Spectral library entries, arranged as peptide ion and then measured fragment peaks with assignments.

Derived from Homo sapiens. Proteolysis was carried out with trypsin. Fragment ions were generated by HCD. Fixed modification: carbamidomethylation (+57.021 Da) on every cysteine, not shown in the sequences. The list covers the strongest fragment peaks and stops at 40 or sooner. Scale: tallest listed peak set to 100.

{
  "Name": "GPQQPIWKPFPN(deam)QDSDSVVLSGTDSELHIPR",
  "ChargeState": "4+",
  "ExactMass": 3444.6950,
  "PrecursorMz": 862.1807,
  "msms": [[155.081, 28, "b2+"], [159.091, 17, "W immonium"], [272.171, 86, "y2+"], [283.139, 50, "b3+"], [300.166, 60], [315.181, 26, "int WK"], [354.177, 14, "int PQQ"], [385.255, 30, "y3+"], [394.171, 17, "b4-NH3+"], [397.224, 18, "int PIW"], [411.198, 90, "b4+"], [522.314, 27, "y4+"], [525.319, 25, "int PIWK"], [606.304, 27, "y11++"], [635.396, 18, "y5+"], [662.845, 23, "y12++"], [712.381, 14, "y13++"], [712.881, 16, "y13++ isotope"], [756.363, 36, "y21+++"], [769.442, 23, "int PIWKPF"], [807.403, 23], [851.470, 26, "y7+"], [856.420, 17], [880.444, 15], [942.457, 16, "y25+++"], [966.497, 24, "y8+"], [1003.477, 15], [1012.176, 16], [1012.509, 95, "y27+++"], [1027.998, 13, "y19++"], [1049.523, 23], [1067.545, 24, "y9+"], [1124.566, 61, "y10+"], [1134.040, 38, "y21++"], [1179.627, 23, "b10+"], [1211.599, 100, "y11+"], [1256.109, 52, "y23++"], [1324.683, 54, "y12+"], [1326.672, 25], [1423.749, 27, "y13+"]]
}
ID confidence: 0.90
Lower-ranked matches: GPQQPIWKPFPNQ(deam)DSDSVVLSGTDSELHIPR (confidence 0.10)